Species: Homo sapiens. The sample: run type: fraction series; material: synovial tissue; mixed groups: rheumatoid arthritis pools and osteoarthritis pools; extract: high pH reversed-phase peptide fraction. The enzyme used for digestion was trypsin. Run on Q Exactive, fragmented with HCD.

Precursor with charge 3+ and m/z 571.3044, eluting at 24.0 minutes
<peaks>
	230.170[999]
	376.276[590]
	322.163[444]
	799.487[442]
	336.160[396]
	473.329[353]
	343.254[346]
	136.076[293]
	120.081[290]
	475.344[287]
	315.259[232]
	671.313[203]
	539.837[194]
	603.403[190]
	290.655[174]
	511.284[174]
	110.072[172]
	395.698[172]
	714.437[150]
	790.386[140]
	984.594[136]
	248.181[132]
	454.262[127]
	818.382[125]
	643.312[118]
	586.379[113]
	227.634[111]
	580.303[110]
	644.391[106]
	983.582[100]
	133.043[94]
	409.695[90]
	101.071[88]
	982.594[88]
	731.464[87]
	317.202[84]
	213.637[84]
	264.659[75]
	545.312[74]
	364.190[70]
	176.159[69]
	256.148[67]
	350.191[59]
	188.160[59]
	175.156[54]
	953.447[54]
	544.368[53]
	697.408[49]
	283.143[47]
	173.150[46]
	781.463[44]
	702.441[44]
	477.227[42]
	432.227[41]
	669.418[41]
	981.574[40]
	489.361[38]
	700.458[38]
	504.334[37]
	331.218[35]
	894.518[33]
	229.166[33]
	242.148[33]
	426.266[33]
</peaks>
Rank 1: (+229.16)-SHGC(+57.02)FYQQVK(+229.16) [very strong]
Calculated mass: 1710.8918 Da; Error: -0.2 ppm; Bonds covered: 9 of 9; Cleavage: one end was not made by the enzyme; Stretches of unproven order: none
Fragment ions: y1 at 376.276, y2 at 475.344, y3 at 603.403, y4 at 731.464, y5 at 894.518, b1 at 317.202, b2 at 454.262, b2 2+ at 227.634, b3 at 511.284, b3 2+ at 256.148, b4 at 671.313, b4 2+ at 336.160, b5 at 818.382, b5 2+ at 409.695, y3-NH3 at 586.379, y4-NH3 at 714.437, a2 at 426.266, a5 at 790.386, imm(Q) at 101.071, imm(H) at 110.072, imm(F) at 120.081, imm(C(cam)) at 133.043, imm(Y) at 136.076, cleaved tag at 230.170